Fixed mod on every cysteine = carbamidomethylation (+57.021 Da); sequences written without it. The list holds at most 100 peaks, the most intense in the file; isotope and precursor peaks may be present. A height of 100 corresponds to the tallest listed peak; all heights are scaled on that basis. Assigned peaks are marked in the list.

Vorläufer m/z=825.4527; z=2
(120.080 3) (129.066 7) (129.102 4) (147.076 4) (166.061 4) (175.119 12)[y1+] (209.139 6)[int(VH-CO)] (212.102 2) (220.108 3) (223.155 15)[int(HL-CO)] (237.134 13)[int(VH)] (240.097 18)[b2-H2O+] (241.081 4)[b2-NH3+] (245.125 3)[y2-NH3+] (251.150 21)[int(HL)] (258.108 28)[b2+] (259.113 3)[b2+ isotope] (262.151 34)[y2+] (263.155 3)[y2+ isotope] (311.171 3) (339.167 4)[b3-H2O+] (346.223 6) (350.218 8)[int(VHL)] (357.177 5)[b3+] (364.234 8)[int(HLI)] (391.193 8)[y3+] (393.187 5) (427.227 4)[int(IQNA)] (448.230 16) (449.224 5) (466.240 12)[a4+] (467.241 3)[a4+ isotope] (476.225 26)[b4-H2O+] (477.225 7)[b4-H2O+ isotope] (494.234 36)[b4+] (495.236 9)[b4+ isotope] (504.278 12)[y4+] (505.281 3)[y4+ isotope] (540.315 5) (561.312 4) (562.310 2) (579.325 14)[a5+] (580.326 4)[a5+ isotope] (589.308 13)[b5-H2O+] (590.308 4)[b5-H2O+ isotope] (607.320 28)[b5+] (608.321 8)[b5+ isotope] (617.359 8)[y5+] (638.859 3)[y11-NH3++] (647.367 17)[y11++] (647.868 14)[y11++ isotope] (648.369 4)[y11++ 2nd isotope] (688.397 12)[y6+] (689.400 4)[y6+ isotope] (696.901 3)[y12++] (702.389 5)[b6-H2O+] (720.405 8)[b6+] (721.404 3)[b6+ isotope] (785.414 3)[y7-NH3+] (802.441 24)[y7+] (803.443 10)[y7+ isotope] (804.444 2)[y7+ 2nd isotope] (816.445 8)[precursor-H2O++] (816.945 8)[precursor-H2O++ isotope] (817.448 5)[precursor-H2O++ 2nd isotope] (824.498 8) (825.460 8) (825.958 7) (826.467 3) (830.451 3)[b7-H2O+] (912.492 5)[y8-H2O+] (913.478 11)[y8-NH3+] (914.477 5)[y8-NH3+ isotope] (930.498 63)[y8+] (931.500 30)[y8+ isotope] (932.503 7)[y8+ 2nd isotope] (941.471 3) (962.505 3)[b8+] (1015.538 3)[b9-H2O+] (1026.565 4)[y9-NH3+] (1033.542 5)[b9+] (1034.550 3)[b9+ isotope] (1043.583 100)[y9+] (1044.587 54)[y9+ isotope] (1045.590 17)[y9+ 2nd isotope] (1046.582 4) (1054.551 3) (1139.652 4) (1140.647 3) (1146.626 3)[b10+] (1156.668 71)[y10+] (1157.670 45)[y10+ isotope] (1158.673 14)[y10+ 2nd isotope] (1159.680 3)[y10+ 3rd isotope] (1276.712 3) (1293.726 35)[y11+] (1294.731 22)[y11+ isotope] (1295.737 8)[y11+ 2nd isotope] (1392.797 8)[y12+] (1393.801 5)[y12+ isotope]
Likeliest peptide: EQVHLIQNAIIESR
Estimated confidence: 0.99
Could also be: none
Modifications: none
Elemental formula: C71H120N22O23
Bonds covered: 12 of 13
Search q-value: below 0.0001
Order not fixed by the main ion series: E1-Q2

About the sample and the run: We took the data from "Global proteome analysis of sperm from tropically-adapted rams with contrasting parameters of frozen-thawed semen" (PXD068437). This sample is of Ovis aries origin. The sample: strain: hair sheep. Enzyme used for proteolysis: trypsin. Data acquired on Q Exactive Plus.